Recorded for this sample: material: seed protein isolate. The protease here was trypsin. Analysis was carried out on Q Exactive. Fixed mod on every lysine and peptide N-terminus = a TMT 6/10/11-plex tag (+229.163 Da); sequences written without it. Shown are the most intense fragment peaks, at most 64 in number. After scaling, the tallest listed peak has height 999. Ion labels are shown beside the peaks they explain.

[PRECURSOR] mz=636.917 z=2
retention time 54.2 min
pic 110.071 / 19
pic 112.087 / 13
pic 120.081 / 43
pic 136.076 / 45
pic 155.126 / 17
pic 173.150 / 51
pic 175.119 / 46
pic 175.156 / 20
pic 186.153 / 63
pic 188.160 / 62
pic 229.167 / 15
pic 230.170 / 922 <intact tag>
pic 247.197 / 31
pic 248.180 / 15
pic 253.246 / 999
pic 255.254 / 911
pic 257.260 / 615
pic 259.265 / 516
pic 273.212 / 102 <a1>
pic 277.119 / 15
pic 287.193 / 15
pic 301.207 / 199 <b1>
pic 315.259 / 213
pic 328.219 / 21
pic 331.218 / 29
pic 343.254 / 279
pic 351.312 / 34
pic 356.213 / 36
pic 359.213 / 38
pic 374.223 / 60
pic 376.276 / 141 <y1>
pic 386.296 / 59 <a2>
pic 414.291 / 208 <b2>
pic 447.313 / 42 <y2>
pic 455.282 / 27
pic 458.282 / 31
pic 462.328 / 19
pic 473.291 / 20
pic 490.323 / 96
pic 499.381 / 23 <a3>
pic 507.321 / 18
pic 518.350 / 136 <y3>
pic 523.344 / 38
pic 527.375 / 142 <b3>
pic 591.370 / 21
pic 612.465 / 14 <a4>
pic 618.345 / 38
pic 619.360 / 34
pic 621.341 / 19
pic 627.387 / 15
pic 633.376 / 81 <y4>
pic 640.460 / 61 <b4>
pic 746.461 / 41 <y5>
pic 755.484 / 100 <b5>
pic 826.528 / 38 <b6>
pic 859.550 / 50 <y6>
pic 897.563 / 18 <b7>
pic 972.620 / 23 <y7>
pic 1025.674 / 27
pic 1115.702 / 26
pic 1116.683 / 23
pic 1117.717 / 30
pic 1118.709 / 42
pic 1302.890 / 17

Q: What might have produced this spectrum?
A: {"AILIDAAK": "99%"}

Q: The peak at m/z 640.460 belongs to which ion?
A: You are looking at b4 at m/z 640.460, which corresponds to the first 4 residues (AILI), charge 1+.

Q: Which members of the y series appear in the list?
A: y1, y2, y3, y4, y5, y6 and y7.

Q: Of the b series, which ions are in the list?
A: b1, b2, b3, b4, b5, b6 and b7.